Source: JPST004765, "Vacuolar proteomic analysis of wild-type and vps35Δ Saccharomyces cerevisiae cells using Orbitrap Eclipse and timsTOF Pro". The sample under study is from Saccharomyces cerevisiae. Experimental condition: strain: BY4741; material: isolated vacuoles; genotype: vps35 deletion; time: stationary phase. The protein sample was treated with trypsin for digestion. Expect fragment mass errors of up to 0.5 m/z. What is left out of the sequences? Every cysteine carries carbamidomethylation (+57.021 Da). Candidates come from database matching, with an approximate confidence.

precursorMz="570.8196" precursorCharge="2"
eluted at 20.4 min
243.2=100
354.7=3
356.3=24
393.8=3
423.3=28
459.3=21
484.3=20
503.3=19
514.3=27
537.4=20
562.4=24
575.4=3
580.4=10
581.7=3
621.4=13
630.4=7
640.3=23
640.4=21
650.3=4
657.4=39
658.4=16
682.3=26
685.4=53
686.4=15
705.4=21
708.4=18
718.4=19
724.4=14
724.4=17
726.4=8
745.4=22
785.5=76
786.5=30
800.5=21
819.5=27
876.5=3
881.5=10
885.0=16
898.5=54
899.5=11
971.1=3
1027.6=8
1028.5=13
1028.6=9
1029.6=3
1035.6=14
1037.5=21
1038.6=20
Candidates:
  LELQSFLYK: favoured, 75%
Marked peaks:
243.2	b2
785.5	y6
898.5	y7
657.4	y5
786.5	y6 iso1
423.3	y3
514.3	y8++
356.3	b3
640.3	y5-NH3
484.3	b4
718.4	b6
658.4	y5 iso1
899.5	y7 iso1
881.5	y7-NH3
1027.6	y8